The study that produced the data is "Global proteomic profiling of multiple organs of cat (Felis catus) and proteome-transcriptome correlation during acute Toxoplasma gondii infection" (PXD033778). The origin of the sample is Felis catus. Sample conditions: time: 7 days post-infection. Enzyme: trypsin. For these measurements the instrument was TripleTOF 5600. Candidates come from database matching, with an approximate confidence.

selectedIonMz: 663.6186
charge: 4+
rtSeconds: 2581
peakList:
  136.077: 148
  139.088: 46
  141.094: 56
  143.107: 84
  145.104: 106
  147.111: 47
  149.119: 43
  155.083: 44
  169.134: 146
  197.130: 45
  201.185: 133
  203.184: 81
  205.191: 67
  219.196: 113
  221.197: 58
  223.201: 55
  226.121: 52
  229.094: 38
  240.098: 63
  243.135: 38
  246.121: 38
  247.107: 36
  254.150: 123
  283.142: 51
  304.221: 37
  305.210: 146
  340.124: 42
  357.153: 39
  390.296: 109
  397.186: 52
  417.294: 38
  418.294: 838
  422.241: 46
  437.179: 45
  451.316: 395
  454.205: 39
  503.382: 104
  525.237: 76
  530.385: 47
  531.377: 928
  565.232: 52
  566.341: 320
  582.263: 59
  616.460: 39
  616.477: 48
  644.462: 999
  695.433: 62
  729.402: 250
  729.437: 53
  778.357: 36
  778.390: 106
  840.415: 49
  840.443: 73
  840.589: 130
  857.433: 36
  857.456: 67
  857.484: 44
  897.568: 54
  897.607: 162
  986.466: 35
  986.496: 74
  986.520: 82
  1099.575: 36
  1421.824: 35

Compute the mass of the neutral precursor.
2650.445 Da; that is (m/z − 1.00728) times 4.

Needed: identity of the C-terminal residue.
Lysine, symbol K.

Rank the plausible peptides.
[+304.2054]-LILPVGPAGGNQMLEQYDK[+304.2054]
Estimated confidence: 99%

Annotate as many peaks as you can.
136.077  imm(Y)
243.135  internal LE
254.150  internal PVG
305.210  tag ion
390.296  a1
418.294  b1
451.316  y1
503.382  a2
525.237  internal PAGGNQ
531.377  b2
566.341  y2
616.477  a3
644.462  b3
729.402  y3
840.443  y4-NH3
840.589  b5
857.456  y4
897.607  b6
986.520  y5
1099.575  y6
1421.824  b12